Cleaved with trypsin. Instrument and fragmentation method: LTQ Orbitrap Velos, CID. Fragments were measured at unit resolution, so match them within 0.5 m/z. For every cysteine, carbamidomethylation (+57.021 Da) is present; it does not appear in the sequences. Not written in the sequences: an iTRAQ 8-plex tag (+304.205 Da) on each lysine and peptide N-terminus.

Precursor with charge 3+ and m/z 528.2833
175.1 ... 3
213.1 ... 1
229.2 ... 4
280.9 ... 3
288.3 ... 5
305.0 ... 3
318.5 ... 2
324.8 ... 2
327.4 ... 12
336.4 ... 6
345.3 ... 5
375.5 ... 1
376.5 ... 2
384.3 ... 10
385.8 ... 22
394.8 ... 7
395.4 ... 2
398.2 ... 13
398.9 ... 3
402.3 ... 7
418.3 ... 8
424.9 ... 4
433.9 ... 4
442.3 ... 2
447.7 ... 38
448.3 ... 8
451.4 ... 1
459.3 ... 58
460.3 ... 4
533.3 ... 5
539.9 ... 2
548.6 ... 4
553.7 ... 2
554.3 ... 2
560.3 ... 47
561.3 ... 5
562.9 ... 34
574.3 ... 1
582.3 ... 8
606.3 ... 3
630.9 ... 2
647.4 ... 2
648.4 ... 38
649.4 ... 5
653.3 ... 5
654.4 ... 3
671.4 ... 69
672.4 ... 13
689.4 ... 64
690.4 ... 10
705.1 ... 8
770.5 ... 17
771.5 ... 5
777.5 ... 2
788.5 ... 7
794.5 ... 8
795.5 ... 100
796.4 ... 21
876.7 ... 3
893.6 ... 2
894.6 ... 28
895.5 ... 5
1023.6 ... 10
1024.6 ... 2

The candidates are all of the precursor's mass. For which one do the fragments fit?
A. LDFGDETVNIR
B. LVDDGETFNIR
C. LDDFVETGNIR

Choice C, LDDFVETGNIR. How many b and y ions match? 5 for A, 5 for B and 16 for C.

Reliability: firm
Annotated peaks: 175.1 [y1] | 280.9 [y5 2+] | 288.3 [y2] | 345.3 [y6 2+] | 384.3 [y3-H2O] | 385.8 [y7-H2O 2+] | 394.8 [y7 2+] | 398.2 [b4 2+] | 402.3 [y3] | 418.3 [b1] | 447.7 [b5 2+] | 459.3 [y4] | 460.3 [y4 M+1] | 533.3 [b2] | 560.3 [y5] | 561.3 [y5 M+1] | 562.9 [b7 2+] | 582.3 [b8-H2O 2+] | 648.4 [b3 or b9 2+] | 689.4 [y6] | 690.4 [y6 M+1] | 705.1 [b10 2+] | 770.5 [y7-H2O] | 788.5 [y7] | 795.5 [b4] | 796.4 [b4 M+1] | 894.6 [b5] | 895.5 [b5 M+1] | 1023.6 [b6] | 1024.6 [b6 M+1]